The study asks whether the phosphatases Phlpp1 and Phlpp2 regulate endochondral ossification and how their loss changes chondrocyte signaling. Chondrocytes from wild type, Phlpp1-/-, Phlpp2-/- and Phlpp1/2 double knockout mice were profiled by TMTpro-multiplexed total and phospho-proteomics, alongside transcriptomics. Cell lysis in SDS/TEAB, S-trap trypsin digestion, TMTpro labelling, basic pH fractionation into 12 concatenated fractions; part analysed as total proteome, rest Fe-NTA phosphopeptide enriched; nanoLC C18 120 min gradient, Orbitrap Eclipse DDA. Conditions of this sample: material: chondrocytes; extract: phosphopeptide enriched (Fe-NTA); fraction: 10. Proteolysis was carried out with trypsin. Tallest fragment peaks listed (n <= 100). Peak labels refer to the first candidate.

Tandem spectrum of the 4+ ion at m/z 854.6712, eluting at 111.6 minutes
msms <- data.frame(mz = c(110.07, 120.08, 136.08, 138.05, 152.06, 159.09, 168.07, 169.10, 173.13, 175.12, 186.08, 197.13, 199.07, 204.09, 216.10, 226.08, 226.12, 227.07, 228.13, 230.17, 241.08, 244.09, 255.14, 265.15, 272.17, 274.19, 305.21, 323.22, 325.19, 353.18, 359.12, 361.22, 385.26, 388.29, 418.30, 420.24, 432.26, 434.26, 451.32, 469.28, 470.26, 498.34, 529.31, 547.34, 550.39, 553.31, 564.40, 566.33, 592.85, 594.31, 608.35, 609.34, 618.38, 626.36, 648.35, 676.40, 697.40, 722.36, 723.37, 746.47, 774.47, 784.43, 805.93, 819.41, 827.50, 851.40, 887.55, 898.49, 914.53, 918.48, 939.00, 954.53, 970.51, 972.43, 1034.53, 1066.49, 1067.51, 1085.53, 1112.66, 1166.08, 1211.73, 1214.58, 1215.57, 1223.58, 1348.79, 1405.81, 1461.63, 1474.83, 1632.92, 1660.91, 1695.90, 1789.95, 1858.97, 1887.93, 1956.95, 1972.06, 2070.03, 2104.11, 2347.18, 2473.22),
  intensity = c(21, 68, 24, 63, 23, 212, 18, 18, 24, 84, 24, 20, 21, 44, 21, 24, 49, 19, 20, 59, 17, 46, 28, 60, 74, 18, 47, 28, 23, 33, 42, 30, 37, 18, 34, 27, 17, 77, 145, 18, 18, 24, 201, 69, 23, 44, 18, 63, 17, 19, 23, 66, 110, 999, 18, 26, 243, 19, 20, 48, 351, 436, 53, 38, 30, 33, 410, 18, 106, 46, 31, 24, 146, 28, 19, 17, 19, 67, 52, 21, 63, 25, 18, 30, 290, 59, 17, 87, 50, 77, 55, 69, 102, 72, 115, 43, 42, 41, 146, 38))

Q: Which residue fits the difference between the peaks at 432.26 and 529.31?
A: Peak-to-peak difference 97.05; matches proline (P), residue mass 97.05.

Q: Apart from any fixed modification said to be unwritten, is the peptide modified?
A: Yes, it bears a TMTpro tag on the N-terminus and phosphorylation on S12.

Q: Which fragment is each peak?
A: 110.07 -> imm H | 159.09 -> imm W | 169.10 -> AP internal | 175.12 -> y1 | 216.10 -> NE-28 internal | 226.08 -> NE-18 internal | 226.12 -> PQ internal | 228.13 -> QV internal | 244.09 -> NE internal | 274.19 -> y2 | 305.21 -> intact tag | 325.19 -> PQV internal | 353.18 -> SAPP internal | 359.12 -> NED internal | 361.22 -> y3 | 432.26 -> y4 | 434.26 -> b1 | 529.31 -> y5 | 547.34 -> b2 | 608.35 -> y6-18 | 609.34 -> y6-17 | 618.38 -> b3 | 626.36 -> y6 | 697.40 -> y7 | 746.47 -> a5 | 774.47 -> b5 | 784.43 -> y8 | 887.55 -> b6 | 939.00 -> b15-98^2 | 970.51 -> y9 | 1085.53 -> y10 | 1112.66 -> b8 | 1211.73 -> b9 | 1214.58 -> y11 | 1223.58 -> b19^2 | 1348.79 -> b10 | 1405.81 -> b11 | 1474.83 -> b12-98 | 1660.91 -> b13-98 | 1789.95 -> b14-98 | 1887.93 -> b14 | 1956.95 -> b15-18 | 2070.03 -> b16-18 | 2104.11 -> b17-98

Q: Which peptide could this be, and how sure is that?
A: [TMTpro]-ELAGVLPQVHGS[Phospho]WESLNEDWSAPPASVR
Chance of being right: 0.95

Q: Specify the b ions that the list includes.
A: b1, b2, b3, b5, b6, b8, b9, b10, b11, b14 and b19.

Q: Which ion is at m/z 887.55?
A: m/z 887.55 represents b6, namely the first 6 residues (ELAGVL), charge 1+.